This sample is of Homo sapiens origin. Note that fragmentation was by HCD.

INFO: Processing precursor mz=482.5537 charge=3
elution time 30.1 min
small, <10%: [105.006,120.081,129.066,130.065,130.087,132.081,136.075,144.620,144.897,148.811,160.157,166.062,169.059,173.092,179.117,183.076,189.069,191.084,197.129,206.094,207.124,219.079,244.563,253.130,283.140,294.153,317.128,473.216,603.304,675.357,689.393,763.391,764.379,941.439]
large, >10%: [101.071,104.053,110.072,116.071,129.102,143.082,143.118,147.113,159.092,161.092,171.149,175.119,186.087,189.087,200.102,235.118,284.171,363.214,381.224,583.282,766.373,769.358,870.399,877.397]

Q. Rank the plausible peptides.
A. TSMGQATWSDPHK
Certainty: confident

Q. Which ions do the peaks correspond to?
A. 101.07 = imm. Q, 104.05 = imm. M, 110.07 = imm. H, 129.10 = y1-H2O, 130.09 = y1-NH3, 147.11 = y1, 159.09 = imm. W, 161.09 = a2, 173.09 = internal-AT, 186.09 = internal-GQ, 189.07 = internal-MG, 189.09 = b2, 191.08 = internal-SM-CO, 200.10 = internal-QA, 207.12 = internal-PH-CO, 219.08 = internal-SM, 235.12 = internal-PH, 283.14 = y5-H2O^2+, 284.17 = y2, 317.13 = internal-MGQ, 363.21 = y3-H2O, 381.22 = y3, 583.28 = y5, 769.36 = y6, 870.40 = y7, 941.44 = y8

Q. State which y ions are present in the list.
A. y1, y2, y3, y5, y6, y7 and y8.

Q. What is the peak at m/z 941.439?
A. m/z 941.439 = y8; the last 8 residues (ATWSDPHK), charge 1+.